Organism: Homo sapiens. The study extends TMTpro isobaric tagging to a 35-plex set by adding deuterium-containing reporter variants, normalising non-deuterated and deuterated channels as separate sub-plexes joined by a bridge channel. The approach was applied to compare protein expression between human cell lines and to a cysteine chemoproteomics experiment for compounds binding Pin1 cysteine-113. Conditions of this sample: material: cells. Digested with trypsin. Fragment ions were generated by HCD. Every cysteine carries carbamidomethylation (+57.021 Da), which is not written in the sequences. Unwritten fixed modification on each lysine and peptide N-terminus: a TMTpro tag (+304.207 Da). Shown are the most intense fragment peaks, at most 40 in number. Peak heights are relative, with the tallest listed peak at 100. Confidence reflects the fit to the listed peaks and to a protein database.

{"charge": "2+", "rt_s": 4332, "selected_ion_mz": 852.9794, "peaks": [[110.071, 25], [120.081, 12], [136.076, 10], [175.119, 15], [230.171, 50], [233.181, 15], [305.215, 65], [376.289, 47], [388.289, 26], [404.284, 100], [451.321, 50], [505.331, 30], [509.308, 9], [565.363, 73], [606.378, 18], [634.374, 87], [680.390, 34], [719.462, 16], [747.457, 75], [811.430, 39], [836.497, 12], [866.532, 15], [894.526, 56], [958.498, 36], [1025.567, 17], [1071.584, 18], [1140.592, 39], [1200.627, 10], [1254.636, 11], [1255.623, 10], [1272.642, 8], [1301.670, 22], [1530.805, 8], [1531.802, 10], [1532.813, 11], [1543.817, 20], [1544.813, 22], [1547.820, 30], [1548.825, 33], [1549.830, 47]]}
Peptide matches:
1) VTELFMDNK: 99%
Modifications: only the fixed ones
Monoisotopic mass: 1703.9413 Da
Error: +1.7 ppm
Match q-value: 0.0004
Protein's organism: Homo sapiens
Interpreted peaks: 120.081 is Imm-F, 305.215 is tag ion, 376.289 is a1, 404.284 is b1, 451.321 is y1, 505.331 is b2, 565.363 is y2, 606.378 is a3, 634.374 is b3, 680.390 is y3, 719.462 is a4, 747.457 is b4, 811.430 is y4, 866.532 is a5, 894.526 is b5, 958.498 is y5, 1025.567 is b6, 1071.584 is y6, 1140.592 is b7, 1200.627 is y7, 1254.636 is b8, 1301.670 is y8